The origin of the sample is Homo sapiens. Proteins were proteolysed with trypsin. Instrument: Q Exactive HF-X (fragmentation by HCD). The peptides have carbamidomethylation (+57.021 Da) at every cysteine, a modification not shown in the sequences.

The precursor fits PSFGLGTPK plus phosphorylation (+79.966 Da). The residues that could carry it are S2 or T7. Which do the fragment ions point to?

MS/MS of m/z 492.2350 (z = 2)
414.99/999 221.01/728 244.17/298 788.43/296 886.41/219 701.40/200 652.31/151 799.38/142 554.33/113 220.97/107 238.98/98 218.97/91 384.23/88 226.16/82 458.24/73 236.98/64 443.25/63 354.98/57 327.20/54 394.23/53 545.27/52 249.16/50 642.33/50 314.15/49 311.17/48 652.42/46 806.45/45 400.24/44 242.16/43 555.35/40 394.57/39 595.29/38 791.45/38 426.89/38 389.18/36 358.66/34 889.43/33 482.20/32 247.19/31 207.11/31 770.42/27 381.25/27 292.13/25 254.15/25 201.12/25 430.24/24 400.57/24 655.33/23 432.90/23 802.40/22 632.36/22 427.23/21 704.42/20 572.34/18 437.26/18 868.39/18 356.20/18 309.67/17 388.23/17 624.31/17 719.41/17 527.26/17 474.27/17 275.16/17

y5 at 595.29, y6 at 652.31 and y7 at 799.38: consistent with T7, not with S2. The peptide is PSFGLGT(ph)PK, with the modification on T7.

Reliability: 99%
Labelled peaks:
244.17 → y2
482.20 → y4
595.29 → y5
652.31 → y6
799.38 → y7
886.41 → y8
389.18 → b4
226.16 → y2-H2O
327.20 → y3-H3PO4
384.23 → y4-H3PO4
249.16 → y5-H3PO4++
554.33 → y6-H3PO4
701.40 → y7-H3PO4
788.43 → y8-H3PO4
868.39 → y8-H2O
314.15 → b3-H2O
642.33 → b7-H3PO4
443.25 → p-H3PO4++
292.13 → internal-SFG